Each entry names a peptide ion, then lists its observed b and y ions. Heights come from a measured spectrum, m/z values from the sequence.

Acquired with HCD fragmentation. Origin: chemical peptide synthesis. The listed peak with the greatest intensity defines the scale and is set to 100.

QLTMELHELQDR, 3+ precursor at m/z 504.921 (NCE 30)
175.1190 : 23 y1
242.1499 : 40 b2
290.1459 : 5 y2
343.1976 : 1 b3
399.1987 : 60 y6++
418.2045 : 31 y3
455.7407 : 45 y7++
520.2620 : 49 y8++
531.2885 : 37 y4
585.7822 : 65 y9++
636.3061 : 100 y10++
660.3311 : 62 y5
797.3900 : 32 y6
910.4741 : 10 y7
1039.5167 : 9 y8

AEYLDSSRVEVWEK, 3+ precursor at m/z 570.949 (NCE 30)
147.1128 : 15 y1
201.0870 : 36 b2
276.1554 : 9 y2
364.1503 : 8 b3
462.2347 : 8 y3
477.2344 : 1 b4
516.7773 : 1 y8++
560.2933 : 22 y9++
561.3031 : 7 y4
617.8068 : 46 y10++
674.3488 : 48 y11++
690.3457 : 2 y5
755.8804 : 100 y12++
782.8676 : 1 b13++
789.4141 : 1 y6
820.4017 : 9 y13++
945.5153 : 1 y7
1032.5472 : 1 y8
1119.5793 : 1 y9
1234.6062 : 4 y10
1347.6903 : 1 y11

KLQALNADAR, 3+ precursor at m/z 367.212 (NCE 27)
175.1190 : 19 y1
181.0951 : 1 y3++
185.6261 : 3 b3++
216.6137 : 3 y4++
221.1446 : 1 b4++
242.1863 : 6 b2
246.1561 : 84 y2
277.6867 : 1 b5++
361.1830 : 52 y3
370.2449 : 23 b3
432.2201 : 54 y4
441.2820 : 100 b4
546.2631 : 80 y5
554.3661 : 23 b5
659.3471 : 1 y6
668.4090 : 8 b6

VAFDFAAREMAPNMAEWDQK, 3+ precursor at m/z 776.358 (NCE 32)
147.1128 : 29 y1
171.1128 : 100 b2
275.1714 : 76 y2
318.1812 : 5 b3
390.1983 : 43 y3
433.2082 : 16 b4
439.7296 : 4 b8++
504.2509 : 28 b9++
559.7504 : 63 y9++
576.2776 : 77 y4
705.3203 : 49 y5
803.3610 : 11 y13++
838.8796 : 25 y14++
874.3982 : 42 y15++
878.4519 : 11 b8
907.3978 : 46 y7
947.9324 : 52 y16++
969.4373 : 6 b17++
1005.4459 : 69 y17++
1007.4945 : 37 b9
1021.4407 : 31 y8
1078.9801 : 74 y18++
1114.4987 : 39 y19++
1118.4935 : 76 y9
1138.5350 : 27 b10
1189.5306 : 15 y10
1209.5721 : 88 b11
1320.5712 : 5 y11

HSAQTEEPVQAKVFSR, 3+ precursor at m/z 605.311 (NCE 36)
175.1190 : 28 y1
225.0982 : 52 b2
262.1510 : 12 y2
296.1353 : 6 b3
409.2194 : 32 y3
424.1939 : 29 b4
508.2878 : 57 y4
516.3035 : 39 y9++
525.2416 : 20 b5
636.3828 : 46 y5
654.2842 : 44 b6
695.8699 : 6 y12++
707.4199 : 84 y6
783.3268 : 100 b7
820.4073 : 5 b15++
835.4785 : 87 y7
979.4479 : 19 b9
1031.5996 : 74 y9
1160.6422 : 5 y10
1390.7325 : 11 y12

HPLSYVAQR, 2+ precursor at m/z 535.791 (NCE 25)
175.1190 : 4 y1
235.1190 : 58 b2
303.1775 : 1 y2
348.2030 : 4 b3
374.2146 : 3 y3
384.7056 : 1 b7++
418.7349 : 1 y7++
435.2350 : 1 b4
448.7349 : 1 b8++
467.2613 : 100 y8++
473.2831 : 3 y4
598.2984 : 1 b5
636.3464 : 4 y5
697.3668 : 1 b6
723.3784 : 21 y6
768.4039 : 1 b7
836.4625 : 34 y7
896.4625 : 1 b8
933.5153 : 32 y8

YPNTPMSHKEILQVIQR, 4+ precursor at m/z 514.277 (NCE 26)
175.1190 : 8 y1
208.6344 : 12 y3++
258.1686 : 7 y4++
261.1234 : 11 b2
303.1775 : 42 y2
322.1979 : 4 y5++
375.1663 : 1 b3
378.7400 : 1 y6++
416.2616 : 100 y3
433.5448 : 3 b11+++
471.2395 : 10 b12+++
476.2140 : 9 b4
513.9257 : 32 b13+++
515.3300 : 89 y4
526.9644 : 12 y13+++
546.9485 : 12 b14+++
560.6469 : 6 y14+++
563.8508 : 3 y9++
573.2667 : 1 b5
593.2715 : 3 b10++
598.6612 : 8 y15+++
631.0121 : 53 y16+++
632.3802 : 3 y10++
643.3886 : 35 y5
649.8135 : 20 b11++
675.8962 : 9 y11++
704.3073 : 1 b6
706.3556 : 23 b12++
756.4727 : 3 y6
770.3848 : 31 b13++
789.9429 : 19 y13++
819.9191 : 11 b14++
840.4667 : 6 y14++
897.4882 : 1 y15++
998.5993 : 1 y8

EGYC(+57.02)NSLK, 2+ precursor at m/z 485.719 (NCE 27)
147.1128 : 50 y1
187.0713 : 7 b2
260.1969 : 17 y2
311.1549 : 15 y5++
347.2289 : 38 y3
392.6866 : 51 y6++
421.1973 : 5 y7++
461.2718 : 92 y4
510.1653 : 1 b4
621.3025 : 100 y5
624.2083 : 1 b5
711.2403 : 1 b6
784.3658 : 20 y6
841.3873 : 12 y7

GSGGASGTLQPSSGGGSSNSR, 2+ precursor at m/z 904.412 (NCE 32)
145.0608 : 1 b2
175.1190 : 1 y1
202.0822 : 1 b3
259.1037 : 1 b4
262.1510 : 2 y2
330.1408 : 3 b5
376.1939 : 1 y3
417.1729 : 2 b6
463.2259 : 1 y4
474.1943 : 1 b7
496.7232 : 1 y11++
550.2579 : 1 y5
575.2420 : 2 b8
607.2794 : 2 y6
664.3009 : 2 y7
688.3260 : 3 b9
721.3223 : 6 y8
808.3544 : 5 y9
816.3846 : 4 b10
895.3864 : 5 y10
992.4391 : 100 y11
1120.4978 : 18 y12
1233.5818 : 10 y13
1334.6295 : 4 y14
1391.6510 : 6 y15
1478.6830 : 4 y16

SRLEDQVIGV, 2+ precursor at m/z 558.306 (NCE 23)
118.0863 : 5 y1
175.1077 : 37 y2
244.1404 : 1 b2
288.1918 : 23 y3
357.2245 : 1 b3
365.1799 : 6 b6++
387.2602 : 1 y4
414.7141 : 30 b7++
471.2562 : 12 b8++
486.2671 : 3 b4
499.7669 : 8 b9++
515.3188 : 1 y5
601.2940 : 3 b5
729.3526 : 20 b6
828.4210 : 100 b7
941.5051 : 49 b8
998.5266 : 10 b9

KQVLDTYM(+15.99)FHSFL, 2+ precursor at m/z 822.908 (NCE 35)
132.1019 : 3 y1
257.1608 : 56 b2
279.1703 : 10 y2
356.2292 : 89 b3
469.3133 : 34 b4
498.2469 : 8 b8++
503.2613 : 100 y4
531.2417 : 5 y8++
584.3402 : 30 b5
640.3106 : 23 b10++
650.3297 : 34 y5
683.8267 : 17 b11++
685.3879 : 8 b6
757.3608 : 4 b12++
797.3651 : 20 y6
848.4512 : 19 b7
960.4284 : 15 y7
995.4866 : 22 b8
1061.4761 : 17 y8
1142.5551 : 26 b9
1176.5031 : 21 y9
1289.5870 : 14 y10
1388.6555 : 11 y11

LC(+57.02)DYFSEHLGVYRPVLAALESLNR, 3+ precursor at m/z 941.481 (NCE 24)
175.1190 : 9 y1
274.1220 : 47 b2
389.1489 : 49 b3
489.2780 : 12 y4
552.2123 : 18 b4
591.8457 : 6 y11++
618.3206 : 4 y5
669.8962 : 20 y12++
699.2807 : 12 b5
731.4046 : 6 y6
751.4279 : 37 y13++
800.9621 : 11 y14++
802.4418 : 5 y7
820.8799 : 32 b13++
829.4728 : 100 y15++
873.4789 : 10 y8
886.0149 : 45 y16++
915.3553 : 7 b7
918.9406 : 8 b15++
954.5443 : 62 y17++
975.4825 : 10 b16++
986.5629 : 7 y9
1019.0656 : 42 y18++
1046.5197 : 9 b18++
1052.4142 : 17 b8
1062.5817 : 88 y19++
1136.1158 : 83 y20++
1165.4983 : 27 b9
1182.6841 : 19 y11
1217.6475 : 39 y21++
1222.5198 : 7 b10
1275.1610 : 82 y22++
1321.5881 : 5 b11

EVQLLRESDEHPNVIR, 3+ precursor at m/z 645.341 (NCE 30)
175.1190 : 11 y1
229.1183 : 7 b2
299.6872 : 21 y5++
357.1768 : 3 b3
368.2166 : 7 y6++
387.2714 : 2 y3
432.7379 : 22 y7++
470.2609 : 2 b4
490.2514 : 2 y8++
501.3144 : 3 y4
533.7675 : 2 y9++
598.3671 : 100 y5
668.8282 : 20 b11++
732.8813 : 8 y12++
774.3761 : 2 b13++
789.4233 : 19 y13++
853.4526 : 34 y14++
864.4686 : 2 y7
880.4523 : 2 b15++
1070.5476 : 33 b9
1199.5902 : 28 b10
1336.6492 : 4 b11